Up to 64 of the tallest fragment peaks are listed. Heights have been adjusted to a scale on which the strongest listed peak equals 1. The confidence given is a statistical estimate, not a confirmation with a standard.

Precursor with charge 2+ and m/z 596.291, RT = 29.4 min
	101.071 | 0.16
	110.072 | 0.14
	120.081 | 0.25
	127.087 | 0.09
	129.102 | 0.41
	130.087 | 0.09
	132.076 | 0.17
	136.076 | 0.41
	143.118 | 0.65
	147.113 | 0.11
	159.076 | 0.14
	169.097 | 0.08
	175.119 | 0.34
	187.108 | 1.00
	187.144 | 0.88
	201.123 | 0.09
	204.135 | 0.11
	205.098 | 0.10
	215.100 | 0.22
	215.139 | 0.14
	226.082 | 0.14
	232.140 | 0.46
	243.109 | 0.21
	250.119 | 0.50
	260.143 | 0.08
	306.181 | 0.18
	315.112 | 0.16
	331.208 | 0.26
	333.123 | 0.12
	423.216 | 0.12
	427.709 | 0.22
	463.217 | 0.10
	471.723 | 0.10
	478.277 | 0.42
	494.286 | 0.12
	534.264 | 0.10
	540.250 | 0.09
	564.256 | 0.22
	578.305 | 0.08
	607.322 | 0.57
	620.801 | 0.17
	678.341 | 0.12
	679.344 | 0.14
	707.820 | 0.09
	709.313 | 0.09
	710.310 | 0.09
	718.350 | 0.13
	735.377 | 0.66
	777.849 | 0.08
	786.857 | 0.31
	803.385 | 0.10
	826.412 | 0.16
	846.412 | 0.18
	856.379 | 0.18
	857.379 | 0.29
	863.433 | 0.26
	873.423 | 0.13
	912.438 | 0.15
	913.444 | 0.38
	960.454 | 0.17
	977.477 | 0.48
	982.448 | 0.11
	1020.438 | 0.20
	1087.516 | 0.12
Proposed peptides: unidentified
Neutral mass: 1190.567 Da

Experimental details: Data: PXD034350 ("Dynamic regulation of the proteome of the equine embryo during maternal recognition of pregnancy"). Taxonomy: Equus caballus. Sample details: material: embryo (conceptus). Digestion of the proteins employed trypsin. Instrument: Q Exactive HF, HCD.